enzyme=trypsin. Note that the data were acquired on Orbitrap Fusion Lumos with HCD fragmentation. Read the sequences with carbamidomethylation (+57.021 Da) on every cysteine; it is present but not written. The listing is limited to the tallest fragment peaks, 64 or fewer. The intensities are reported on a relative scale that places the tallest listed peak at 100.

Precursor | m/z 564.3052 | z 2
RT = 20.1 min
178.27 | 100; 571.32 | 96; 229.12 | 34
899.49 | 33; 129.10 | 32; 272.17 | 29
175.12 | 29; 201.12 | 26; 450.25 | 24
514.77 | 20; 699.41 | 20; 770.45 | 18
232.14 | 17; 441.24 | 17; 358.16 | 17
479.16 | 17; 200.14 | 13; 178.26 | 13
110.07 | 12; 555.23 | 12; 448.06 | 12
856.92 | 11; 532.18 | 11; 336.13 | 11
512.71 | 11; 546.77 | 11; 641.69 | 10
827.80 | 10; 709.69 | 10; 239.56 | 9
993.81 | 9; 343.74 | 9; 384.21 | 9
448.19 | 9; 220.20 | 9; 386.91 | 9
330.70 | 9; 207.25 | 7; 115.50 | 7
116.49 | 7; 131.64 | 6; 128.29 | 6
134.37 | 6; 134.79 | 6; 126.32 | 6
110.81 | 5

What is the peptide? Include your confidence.
VEEAKPLEGR - firm, 99%

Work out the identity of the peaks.
y1 at 175.12 | y2 at 232.14 | y5 at 571.32 | y6 at 699.41 | y7 at 770.45 | y8 at 899.49 | y8++ at 450.25 | y9++ at 514.77 | b2 at 229.12 | b3 at 358.16 | b7++ at 384.21 | y8-H2O++ at 441.24 | a2 at 201.12 | internal AK at 200.14

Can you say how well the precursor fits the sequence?
m/z calculated: 564.3064. Resulting error: -2.1 ppm.

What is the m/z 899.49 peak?
m/z 899.49 is labelled y8, which refers to the last 8 residues (EAKPLEGR), charge 1+.